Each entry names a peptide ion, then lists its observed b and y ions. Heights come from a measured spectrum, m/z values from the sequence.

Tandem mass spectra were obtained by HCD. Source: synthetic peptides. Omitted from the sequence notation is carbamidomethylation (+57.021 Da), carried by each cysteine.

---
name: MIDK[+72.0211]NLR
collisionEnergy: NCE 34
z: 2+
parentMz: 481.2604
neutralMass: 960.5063
mz_array: [175.119, 245.132, 288.203, 301.685, 359.198, 360.159, 402.246, 415.740, 602.362, 717.389, 830.473]
intensity_array: [10, 5, 4, 1, 1, 1, 7, 1, 27, 100, 29]
ion: ["y1", "b2", "y2", "y4(2+)", "y5(2+)", "b3", "y3", "y6(2+)", "y4", "y5", "y6"]

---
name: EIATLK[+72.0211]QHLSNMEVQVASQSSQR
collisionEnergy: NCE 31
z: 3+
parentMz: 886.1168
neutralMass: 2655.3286
mz_array: [175.119, 243.134, 303.178, 314.171, 346.670, 382.188, 390.210, 415.219, 431.723, 477.242, 497.272, 528.303, 553.814, 597.330, 605.300, 692.332, 719.872, 728.419, 763.369, 784.393, 832.407, 833.927, 856.477, 862.438, 897.956, 900.937, 947.491, 964.966, 990.496, 993.536, 1026.525, 1065.024, 1089.565, 1090.554, 1106.620, 1121.566, 1172.090, 1177.586, 1193.652, 1207.608, 1218.607, 1264.150, 1307.695, 1349.648, 1438.736, 1463.691, 1550.723, 1567.778, 1663.807, 1666.847, 1794.906, 1800.866, 1928.924]
intensity_array: [12, 22, 6, 8, 1, 2, 7, 11, 1, 25, 4, 2, 1, 3, 14, 53, 6, 1, 100, 10, 1, 4, 1, 50, 2, 2, 3, 1, 48, 3, 1, 4, 18, 7, 4, 3, 5, 1, 5, 18, 7, 1, 4, 2, 2, 3, 5, 7, 1, 4, 2, 1, 1]
ion: ["y1", "b2", "y2", "b3", "y6(2+)", "y7(2+)", "y3", "b4", "y8(2+)", "y4", "b8(2+)", "b5", "b9(2+)", "b10(2+)", "y5", "y6", "b12(2+)", "b6", "y7", "b13(2+)", "y15(2+)", "b14(2+)", "b7", "y8", "b15(2+)", "y16(2+)", "b16(2+)", "y17(2+)", "y9", "b8", "b18(2+)", "y18(2+)", "y10", "b19(2+)", "b9", "y19(2+)", "y20(2+)", "b21(2+)", "b10", "y21(2+)", "y11", "y22(2+)", "b11", "y12", "b12", "y13", "y14", "b13", "y15", "b14", "b15", "y16", "y17"]

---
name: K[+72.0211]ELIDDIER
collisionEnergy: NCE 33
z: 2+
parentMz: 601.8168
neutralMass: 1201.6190
mz_array: [175.119, 304.162, 330.166, 417.246, 443.250, 532.273, 556.334, 647.299]
intensity_array: [74, 9, 8, 77, 9, 100, 6, 57]
ion: ["y1", "y2", "b2", "y3", "b3", "y4", "b4", "y5"]

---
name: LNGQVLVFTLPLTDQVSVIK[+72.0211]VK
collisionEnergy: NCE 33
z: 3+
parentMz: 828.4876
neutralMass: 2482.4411
mz_array: [147.113, 228.134, 246.181, 285.156, 413.214, 446.297, 512.283, 559.381, 625.367, 658.450, 699.914, 724.435, 745.482, 756.456, 844.550, 871.504, 972.609, 1085.635, 1087.636, 1188.683, 1301.767, 1398.820, 1511.904]
intensity_array: [14, 13, 14, 13, 9, 44, 14, 37, 14, 15, 30, 18, 100, 3, 40, 7, 13, 6, 24, 35, 10, 51, 2]
ion: ["y1", "b2", "y2", "b3", "b4", "y3", "b5", "y4", "b6", "y5", "y12(2+)", "b7", "y6", "y13(2+)", "y7", "b8", "y8", "b10", "y9", "y10", "y11", "y12", "y13"]

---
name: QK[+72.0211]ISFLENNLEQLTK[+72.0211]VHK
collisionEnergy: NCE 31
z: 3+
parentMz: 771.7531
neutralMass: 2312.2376
mz_array: [147.113, 284.172, 329.182, 383.240, 442.266, 459.750, 463.277, 529.298, 573.793, 583.356, 676.366, 684.404, 762.904, 789.451, 797.488, 819.446, 892.981, 925.547, 936.497, 993.039, 1015.544, 1032.536, 1054.589, 1146.579, 1167.673, 1259.663, 1524.802]
intensity_array: [56, 100, 42, 99, 31, 9, 13, 4, 22, 32, 3, 80, 11, 48, 96, 5, 9, 48, 29, 3, 13, 28, 64, 8, 27, 12, 14]
ion: ["y1", "y2", "b2", "y3", "b3", "b7(2+)", "y7(2+)", "b4", "b9(2+)", "y4", "b5", "y5", "y12(2+)", "b6", "y6", "y13(2+)", "y14(2+)", "y7", "y15(2+)", "y16(2+)", "b16(2+)", "b8", "y8", "b9", "y9", "b10", "y12"]

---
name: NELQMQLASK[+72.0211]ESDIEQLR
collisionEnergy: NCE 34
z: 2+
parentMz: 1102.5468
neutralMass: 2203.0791
mz_array: [175.119, 244.093, 288.203, 357.177, 416.262, 485.235, 545.304, 658.388, 860.433, 860.447, 989.490, 1189.606, 1276.638, 1347.675, 1460.759, 1588.818]
intensity_array: [76, 100, 18, 63, 35, 15, 18, 47, 29, 29, 24, 13, 58, 62, 44, 16]
ion: ["y1", "b2", "y2", "b3", "y3", "b4", "y4", "y5", "y14(2+)", "y7", "y8", "y9", "y10", "y11", "y12", "y13"]

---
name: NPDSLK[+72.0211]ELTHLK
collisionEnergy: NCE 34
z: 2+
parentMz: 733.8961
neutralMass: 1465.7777
mz_array: [147.113, 212.103, 260.197, 327.130, 364.185, 397.256, 414.162, 498.303, 527.246, 611.388, 740.430, 940.546, 969.489, 1053.630, 1070.536, 1140.662]
intensity_array: [39, 31, 30, 100, 14, 24, 68, 26, 6, 15, 28, 40, 6, 7, 12, 14]
ion: ["y1", "b2", "y2", "b3", "b6(2+)", "y3", "b4", "y4", "b5", "y5", "y6", "y7", "b8", "y8", "b9", "y9"]